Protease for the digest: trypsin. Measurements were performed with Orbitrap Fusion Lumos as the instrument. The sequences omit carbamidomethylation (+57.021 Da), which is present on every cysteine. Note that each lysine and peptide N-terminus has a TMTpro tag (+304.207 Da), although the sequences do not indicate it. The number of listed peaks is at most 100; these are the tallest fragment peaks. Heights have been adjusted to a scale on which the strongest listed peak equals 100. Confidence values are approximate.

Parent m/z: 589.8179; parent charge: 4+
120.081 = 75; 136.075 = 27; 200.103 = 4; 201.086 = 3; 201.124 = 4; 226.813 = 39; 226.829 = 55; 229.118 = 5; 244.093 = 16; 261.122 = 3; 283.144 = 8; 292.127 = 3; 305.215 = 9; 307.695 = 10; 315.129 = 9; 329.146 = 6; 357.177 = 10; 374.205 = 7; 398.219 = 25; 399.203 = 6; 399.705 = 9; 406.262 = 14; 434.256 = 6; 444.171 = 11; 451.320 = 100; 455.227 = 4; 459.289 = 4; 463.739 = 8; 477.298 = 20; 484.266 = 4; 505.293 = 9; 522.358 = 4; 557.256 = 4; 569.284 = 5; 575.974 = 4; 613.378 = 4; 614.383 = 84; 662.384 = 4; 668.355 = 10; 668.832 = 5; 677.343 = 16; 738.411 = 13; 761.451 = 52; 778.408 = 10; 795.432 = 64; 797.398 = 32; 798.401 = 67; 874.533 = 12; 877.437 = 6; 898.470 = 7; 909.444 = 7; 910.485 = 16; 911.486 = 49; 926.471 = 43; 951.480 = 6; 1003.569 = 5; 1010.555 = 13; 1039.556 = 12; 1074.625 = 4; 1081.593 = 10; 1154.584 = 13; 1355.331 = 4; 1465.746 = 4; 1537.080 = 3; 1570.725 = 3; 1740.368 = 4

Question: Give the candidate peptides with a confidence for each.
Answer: TANFGMLDQAEIFYK
Match confidence: near certain, 99%

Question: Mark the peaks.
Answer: immonium F 120.08; immonium Y 136.08; int(QA) 200.10; int(AE) 201.09; int(LD-CO) 201.12; int(LD) 229.12; int(DQ) 244.09; cleaved tag 305.22; y2++ 307.70; int(DQA) 315.13; int(QAE) 329.15; int(LDQ) 357.18; b1 406.26; int(DQAE) 444.17; y1 451.32; b2-H2O 459.29; b2 477.30; y2 614.38; b4 738.41; y3 761.45; b5-NH3 778.41; b5 795.43; y4 874.53; b6-NH3 909.44; b6 926.47; y5 1003.57; b7 1039.56; y6 1074.63; b8 1154.58

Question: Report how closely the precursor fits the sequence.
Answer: Referenced to the computed m/z of 589.8180, the error is -0.2 ppm.

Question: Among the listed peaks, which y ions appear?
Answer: y1, y2, y3, y4, y5 and y6.